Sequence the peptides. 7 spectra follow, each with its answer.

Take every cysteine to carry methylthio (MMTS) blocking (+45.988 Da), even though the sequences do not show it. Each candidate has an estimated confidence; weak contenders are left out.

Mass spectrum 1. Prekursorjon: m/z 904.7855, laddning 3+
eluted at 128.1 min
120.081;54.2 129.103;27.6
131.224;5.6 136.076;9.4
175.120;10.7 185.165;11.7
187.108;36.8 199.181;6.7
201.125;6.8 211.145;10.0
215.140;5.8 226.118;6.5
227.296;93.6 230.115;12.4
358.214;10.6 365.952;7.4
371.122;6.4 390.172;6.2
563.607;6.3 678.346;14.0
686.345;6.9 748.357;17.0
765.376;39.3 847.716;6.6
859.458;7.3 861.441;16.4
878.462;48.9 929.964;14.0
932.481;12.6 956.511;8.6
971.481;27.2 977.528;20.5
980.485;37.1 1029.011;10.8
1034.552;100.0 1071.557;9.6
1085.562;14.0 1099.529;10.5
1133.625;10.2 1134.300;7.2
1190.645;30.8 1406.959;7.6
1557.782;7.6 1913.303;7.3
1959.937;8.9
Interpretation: ILKEEEVSSSLCSAGVGVISCIIQR, probability 90%
Chemical formula: C113H198N30O38S4
Calculated monoisotopic mass: 2711.3366 Da
Precursor error: -0.7 ppm
What each peak is: 175.12 y1, 199.18 a2, 678.35 y5, 748.36 y6-NH3, 765.38 y6, 861.44 y7-NH3, 878.46 y7, 977.53 y8, 1034.55 y9, 1133.63 y10, 1190.65 y11

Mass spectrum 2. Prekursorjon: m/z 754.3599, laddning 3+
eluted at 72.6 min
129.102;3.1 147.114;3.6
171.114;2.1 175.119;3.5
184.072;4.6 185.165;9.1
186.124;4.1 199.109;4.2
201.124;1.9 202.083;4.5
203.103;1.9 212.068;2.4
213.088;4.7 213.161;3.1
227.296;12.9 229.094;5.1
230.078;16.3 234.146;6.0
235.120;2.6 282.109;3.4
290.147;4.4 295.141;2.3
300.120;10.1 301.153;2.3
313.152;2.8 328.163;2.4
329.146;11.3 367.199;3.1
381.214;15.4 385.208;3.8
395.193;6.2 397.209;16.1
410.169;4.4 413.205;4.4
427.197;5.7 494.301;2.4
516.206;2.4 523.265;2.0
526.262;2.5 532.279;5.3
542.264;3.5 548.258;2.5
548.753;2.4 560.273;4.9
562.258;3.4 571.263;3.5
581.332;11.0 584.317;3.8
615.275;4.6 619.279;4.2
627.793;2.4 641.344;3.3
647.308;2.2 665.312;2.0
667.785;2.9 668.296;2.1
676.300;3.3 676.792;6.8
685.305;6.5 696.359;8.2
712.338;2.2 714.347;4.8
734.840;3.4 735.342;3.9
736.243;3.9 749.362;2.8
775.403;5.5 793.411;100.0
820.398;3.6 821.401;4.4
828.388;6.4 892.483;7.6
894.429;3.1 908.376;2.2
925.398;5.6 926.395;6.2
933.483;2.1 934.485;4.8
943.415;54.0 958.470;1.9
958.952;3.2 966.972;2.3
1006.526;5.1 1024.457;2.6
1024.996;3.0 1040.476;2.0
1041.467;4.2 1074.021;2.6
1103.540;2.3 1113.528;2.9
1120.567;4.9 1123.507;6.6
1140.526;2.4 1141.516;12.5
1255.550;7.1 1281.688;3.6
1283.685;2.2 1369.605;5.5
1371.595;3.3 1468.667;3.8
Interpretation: NDVVREDDPTNNVPDSIFSK, probability 99%
Chemical formula: C95H149N27O37
Calculated monoisotopic mass: 2260.0608 Da
Precursor error: -1.3 ppm
What each peak is: 129.10 y1-H2O, 147.11 y1, 171.11 internal-PT-CO, 199.11 internal-PT, 201.12 internal-SI, 202.08 a2, 212.07 b2-H2O, 213.09 internal-DP, 229.09 internal-NN, 230.08 b2, 234.15 y2, 282.11 internal-PDS-H2O, 295.14 internal-PTN-H2O, 300.12 internal-PDS, 301.15 a3, 313.15 internal-PTN, 328.16 internal-NNV, 329.15 b3, 381.21 y3, 397.21 y7^2, 413.21 internal-PDSI, 427.20 internal-PTNN, 494.30 y4, 516.21 internal-REDD, 526.26 internal-PTNNV, 560.27 internal-PDSIF, 562.26 b10-H2O^2, 571.26 b10^2, 581.33 y5, 584.32 b5, 619.28 b11-H2O^2, 647.31 internal-PDSIFS, 676.30 b12-H2O^2, 676.79 b12-NH3^2, 685.31 b12^2, 696.36 y6, 734.84 b13^2, 735.34 b13^2 isotope, 775.40 y7-H2O, 793.41 y7, 828.39 b7, 892.48 y8, 925.40 b8-H2O, 926.40 b8-NH3, 943.42 b8, 966.97 y17^2, 1006.53 y9, 1040.48 b9, 1074.02 y19^2, 1103.54 y10-NH3, 1113.53 a10, 1120.57 y10, 1123.51 b10-H2O, 1141.52 b10, 1255.55 b11, 1369.61 b12, 1468.67 b13

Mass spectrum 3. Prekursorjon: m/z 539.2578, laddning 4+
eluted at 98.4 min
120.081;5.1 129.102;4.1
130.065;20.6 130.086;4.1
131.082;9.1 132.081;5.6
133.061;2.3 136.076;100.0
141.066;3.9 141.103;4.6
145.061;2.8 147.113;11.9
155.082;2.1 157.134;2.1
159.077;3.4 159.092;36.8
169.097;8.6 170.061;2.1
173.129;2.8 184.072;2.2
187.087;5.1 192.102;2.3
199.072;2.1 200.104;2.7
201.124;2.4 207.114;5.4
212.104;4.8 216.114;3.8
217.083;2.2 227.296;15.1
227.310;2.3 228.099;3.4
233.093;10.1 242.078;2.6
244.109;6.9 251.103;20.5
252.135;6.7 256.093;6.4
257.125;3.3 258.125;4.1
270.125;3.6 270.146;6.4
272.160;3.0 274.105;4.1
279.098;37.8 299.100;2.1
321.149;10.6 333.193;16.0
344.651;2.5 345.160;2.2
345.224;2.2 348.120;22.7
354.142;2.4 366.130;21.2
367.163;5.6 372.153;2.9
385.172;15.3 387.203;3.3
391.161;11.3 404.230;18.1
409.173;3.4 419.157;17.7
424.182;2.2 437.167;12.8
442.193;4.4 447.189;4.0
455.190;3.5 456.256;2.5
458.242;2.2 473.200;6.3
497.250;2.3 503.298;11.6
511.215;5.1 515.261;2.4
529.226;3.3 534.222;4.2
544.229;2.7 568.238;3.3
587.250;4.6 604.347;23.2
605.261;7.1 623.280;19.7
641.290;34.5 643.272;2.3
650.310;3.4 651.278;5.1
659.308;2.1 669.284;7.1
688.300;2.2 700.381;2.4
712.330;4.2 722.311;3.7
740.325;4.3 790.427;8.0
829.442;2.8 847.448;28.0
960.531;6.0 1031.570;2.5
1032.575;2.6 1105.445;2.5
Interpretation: YDSAPATDGSGTALGWTVAWK, probability 99%
Chemical formula: C97H140N24O32
Calculated monoisotopic mass: 2153.0065 Da
Precursor error: -2.1 ppm
What each peak is: 129.10 y1-H2O, 130.09 y1-NH3, 131.08 internal-SA-CO, 136.08 immonium Y, 141.07 internal-SA-H2O, 141.10 internal-AP-CO, 145.06 internal-GS, 147.11 y1, 159.08 internal-SA, 159.09 immonium W, 169.10 internal-AP, 173.13 internal-TV-CO, 199.07 internal-TD-H2O, 201.12 internal-TV, 216.11 internal-GW-CO, 217.08 internal-TD, 244.11 internal-GW, 251.10 a2, 252.14 internal-PAT-H2O, 256.09 internal-DSA-H2O, 258.13 internal-AW, 270.15 internal-PAT, 272.16 internal-TVA, 274.11 internal-DSA, 279.10 b2, 333.19 y2, 348.12 b3-H2O, 366.13 b3, 385.17 internal-PATD, 387.20 y3-NH3, 404.23 y3, 409.17 a4, 419.16 b4-H2O, 437.17 b4, 442.19 internal-PATDG, 458.24 internal-LGWT, 503.30 y4, 529.23 internal-PATDGS, 534.22 b5, 587.25 b6-H2O, 604.35 y5, 605.26 b6, 688.30 b7-H2O, 790.43 y6, 829.44 y7-H2O, 847.45 y7, 960.53 y8, 1031.57 y9, 1032.58 y9 isotope, 1105.45 b12-H2O

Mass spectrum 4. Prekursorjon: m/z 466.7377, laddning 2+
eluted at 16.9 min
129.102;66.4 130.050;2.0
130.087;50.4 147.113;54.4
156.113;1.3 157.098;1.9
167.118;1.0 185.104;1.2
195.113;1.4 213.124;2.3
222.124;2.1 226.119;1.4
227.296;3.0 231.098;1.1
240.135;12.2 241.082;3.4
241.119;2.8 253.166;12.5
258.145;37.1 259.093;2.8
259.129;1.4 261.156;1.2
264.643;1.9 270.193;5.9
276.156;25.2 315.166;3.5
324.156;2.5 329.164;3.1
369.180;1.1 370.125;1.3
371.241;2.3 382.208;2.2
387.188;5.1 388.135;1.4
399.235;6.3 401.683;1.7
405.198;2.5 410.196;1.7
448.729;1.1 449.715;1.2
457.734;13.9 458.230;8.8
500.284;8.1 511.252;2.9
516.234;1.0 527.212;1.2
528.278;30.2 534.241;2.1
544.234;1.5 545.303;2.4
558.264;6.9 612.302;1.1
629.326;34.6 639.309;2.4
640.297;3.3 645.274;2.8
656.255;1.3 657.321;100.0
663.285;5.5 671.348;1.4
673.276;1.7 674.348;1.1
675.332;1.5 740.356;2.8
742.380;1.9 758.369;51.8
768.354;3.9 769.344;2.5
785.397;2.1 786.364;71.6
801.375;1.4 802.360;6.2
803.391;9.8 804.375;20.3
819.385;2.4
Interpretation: IREEEEK, probability 85%; alternatively LREEEEK, probability 10%
The I/L forms fit the peaks equally well.
Chemical formula: C38H65N11O16
Calculated monoisotopic mass: 931.4611 Da
Precursor error: -0.2 ppm
What each peak is (top candidate): 129.10 y1-H2O, 130.09 y1-NH3, 147.11 y1, 231.10 internal-EE-CO, 241.08 internal-EE-H2O, 253.17 b2-NH3, 258.15 y2-H2O, 259.09 internal-EE, 259.13 y2-NH3, 264.64 b4^2, 270.19 b2, 276.16 y2, 329.16 b5^2, 370.13 internal-EEE-H2O, 371.24 a3, 382.21 b3-NH3, 387.19 y3-H2O, 388.14 internal-EEE, 399.24 b3, 401.68 y6-NH3^2, 405.20 y3, 410.20 y6^2, 457.73 precursor-H2O^2, 458.23 precursor-NH3^2, 500.28 a4, 511.25 b4-NH3, 516.23 y4-H2O, 528.28 b4, 534.24 y4, 544.23 internal-REEE, 629.33 a5, 639.31 b5-H2O, 640.30 b5-NH3, 645.27 y5-H2O, 657.32 b5, 663.29 y5, 758.37 a6, 768.35 b6-H2O, 769.34 b6-NH3, 786.36 b6, 801.38 y6-H2O, 802.36 y6-NH3, 819.39 y6

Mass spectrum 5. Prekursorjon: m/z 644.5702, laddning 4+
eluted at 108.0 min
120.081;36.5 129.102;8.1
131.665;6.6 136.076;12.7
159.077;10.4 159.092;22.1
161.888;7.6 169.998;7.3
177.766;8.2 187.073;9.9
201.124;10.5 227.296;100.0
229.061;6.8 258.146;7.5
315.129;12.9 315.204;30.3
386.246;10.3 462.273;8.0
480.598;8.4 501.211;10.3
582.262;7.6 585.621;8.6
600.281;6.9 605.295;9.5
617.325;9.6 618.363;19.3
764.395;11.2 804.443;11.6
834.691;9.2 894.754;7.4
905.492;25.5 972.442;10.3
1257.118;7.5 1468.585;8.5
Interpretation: GEQWVSNTAQADVNAVTWGVFPAK, probability 90%
Chemical formula: C116H171N31O36
Calculated monoisotopic mass: 2574.2503 Da
Precursor error: +0.5 ppm
What each peak is: 120.08 immonium F, 129.10 y1-H2O, 159.08 a2, 159.09 immonium W, 187.07 b2, 201.12 y2-NH3, 315.13 b3, 315.20 y3, 462.27 y4, 501.21 b4, 600.28 b5, 618.36 y6, 804.44 y7, 905.49 y8

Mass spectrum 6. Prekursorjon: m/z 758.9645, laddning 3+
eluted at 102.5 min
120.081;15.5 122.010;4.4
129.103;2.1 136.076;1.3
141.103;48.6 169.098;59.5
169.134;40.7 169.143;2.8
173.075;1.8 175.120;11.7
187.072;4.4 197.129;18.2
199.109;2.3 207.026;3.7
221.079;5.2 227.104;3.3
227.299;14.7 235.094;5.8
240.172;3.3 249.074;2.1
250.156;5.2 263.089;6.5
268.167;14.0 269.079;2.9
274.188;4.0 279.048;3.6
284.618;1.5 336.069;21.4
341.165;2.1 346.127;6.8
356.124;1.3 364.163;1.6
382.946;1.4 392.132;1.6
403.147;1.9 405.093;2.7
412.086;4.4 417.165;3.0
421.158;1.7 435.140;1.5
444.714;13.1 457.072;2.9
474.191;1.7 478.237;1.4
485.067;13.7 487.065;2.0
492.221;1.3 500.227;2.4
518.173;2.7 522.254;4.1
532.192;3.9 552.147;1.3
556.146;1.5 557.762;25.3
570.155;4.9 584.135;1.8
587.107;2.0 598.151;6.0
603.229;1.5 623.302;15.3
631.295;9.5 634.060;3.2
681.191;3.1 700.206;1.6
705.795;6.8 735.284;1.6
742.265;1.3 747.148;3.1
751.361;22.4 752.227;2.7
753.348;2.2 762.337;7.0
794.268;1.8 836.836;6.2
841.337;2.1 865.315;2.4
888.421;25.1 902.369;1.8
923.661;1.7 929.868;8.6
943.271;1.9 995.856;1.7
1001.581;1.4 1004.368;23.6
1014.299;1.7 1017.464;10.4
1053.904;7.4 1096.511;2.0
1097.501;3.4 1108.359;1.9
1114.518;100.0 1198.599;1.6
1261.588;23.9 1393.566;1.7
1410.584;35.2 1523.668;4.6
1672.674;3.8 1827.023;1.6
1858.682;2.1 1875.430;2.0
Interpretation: APVCGECICFPEHQTCVVR, probability 99%
Chemical formula: C92H147N25O26S8
Calculated monoisotopic mass: 2273.8715 Da
Precursor error: +0.1 ppm
What each peak is: 120.08 immonium F, 141.10 a2, 169.10 b2, 169.13 internal-PV-CO, 175.12 y1, 187.07 internal-GE, 197.13 internal-PV, 199.11 internal-PE-CO, 207.03 internal-CG, 221.08 internal-VC-CO, 227.10 internal-PE, 235.09 internal-CI-CO, 240.17 a3, 249.07 internal-VC, 250.16 b3-H2O, 263.09 internal-CI, 268.17 b3, 274.19 y2, 279.05 internal-EC, 336.07 internal-CGE, 346.13 internal-PVC, 364.16 internal-PEH, 392.13 internal-ECI, 403.15 internal-PVCG, 412.09 internal-CIC, 417.17 b4, 435.14 internal-VCGE, 444.71 y7^2, 474.19 b5, 485.07 internal-CGEC, 492.22 internal-PEHQ, 500.23 y8-H2O^2, 522.25 y4, 532.19 internal-PVCGE, 557.76 y9^2, 603.23 b6, 623.30 y5, 631.30 y10^2, 681.19 internal-PVCGEC, 705.80 y11^2, 735.28 y18^3, 742.27 internal-PEHQTC, 751.36 y6, 752.23 b7, 762.34 y12^2, 836.84 y13^2, 865.32 b8, 888.42 y7, 929.87 y15^2, 995.86 y16-NH3^2, 1004.37 y16^2, 1014.30 b9, 1017.46 y8, 1053.90 y17^2, 1096.51 y9-H2O, 1097.50 y9-NH3, 1114.52 y9, 1261.59 y10, 1393.57 y11-NH3, 1410.58 y11, 1523.67 y12, 1672.67 y13

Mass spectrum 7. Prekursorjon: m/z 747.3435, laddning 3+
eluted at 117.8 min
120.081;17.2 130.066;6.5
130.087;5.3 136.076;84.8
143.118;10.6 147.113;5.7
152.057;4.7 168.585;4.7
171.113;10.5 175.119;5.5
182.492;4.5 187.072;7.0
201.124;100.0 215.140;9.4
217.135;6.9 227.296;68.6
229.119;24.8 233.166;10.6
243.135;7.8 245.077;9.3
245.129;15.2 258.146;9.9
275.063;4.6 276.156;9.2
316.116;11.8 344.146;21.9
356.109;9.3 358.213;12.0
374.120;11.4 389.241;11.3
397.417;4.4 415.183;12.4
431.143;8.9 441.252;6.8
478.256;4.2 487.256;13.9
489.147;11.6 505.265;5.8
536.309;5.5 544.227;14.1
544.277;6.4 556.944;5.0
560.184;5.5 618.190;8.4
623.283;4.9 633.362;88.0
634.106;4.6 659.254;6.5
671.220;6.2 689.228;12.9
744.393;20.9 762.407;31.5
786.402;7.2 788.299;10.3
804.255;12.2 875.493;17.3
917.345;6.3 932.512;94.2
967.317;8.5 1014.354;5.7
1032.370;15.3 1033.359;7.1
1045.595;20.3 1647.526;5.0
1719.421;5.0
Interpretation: DIDAEDEEDYLGIEPFIEK, probability 99%
Chemical formula: C99H146N20O39
Calculated monoisotopic mass: 2239.0056 Da
Precursor error: +1.4 ppm
What each peak is: 120.08 immonium F, 130.09 y1-NH3, 136.08 immonium Y, 143.12 internal-LG-CO, 147.11 y1, 171.11 internal-LG, 187.07 internal-DA, 201.12 a2, 215.14 internal-IE-CO, 217.14 internal-PF-CO, 229.12 b2, 243.14 internal-IE, 245.08 internal-ED, 245.13 internal-PF, 258.15 y2-H2O, 276.16 y2, 316.12 internal-DAE, 344.15 b3, 356.11 internal-EDE-H2O, 358.21 internal-PFI, 374.12 internal-EDE, 389.24 y3, 415.18 b4, 431.14 internal-DAED, 487.26 internal-IEPF, 489.15 internal-DEED, 536.31 y4, 544.23 b5, 633.36 y5, 659.25 b6, 744.39 y6-H2O, 762.41 y6, 788.30 b7, 875.49 y7, 917.35 b8, 932.51 y8, 1014.35 b9-H2O, 1032.37 b9, 1045.60 y9

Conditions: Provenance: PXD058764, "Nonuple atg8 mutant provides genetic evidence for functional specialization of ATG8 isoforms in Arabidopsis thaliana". In terms of species, the sample is from Arabidopsis thaliana. Seedlings in ½ MS or nitrogen-free ½ MS overnight, 50 µM biotin 1 h; streptavidin pull-down, on-bead trypsin digestion; nanoLC C18 120 min gradient, Orbitrap Exploris 480 DDA with FAIMS (CV −45/−60/−75 V). Protease: trypsin. Which instrument and fragmentation? Orbitrap Exploris 480 and HCD.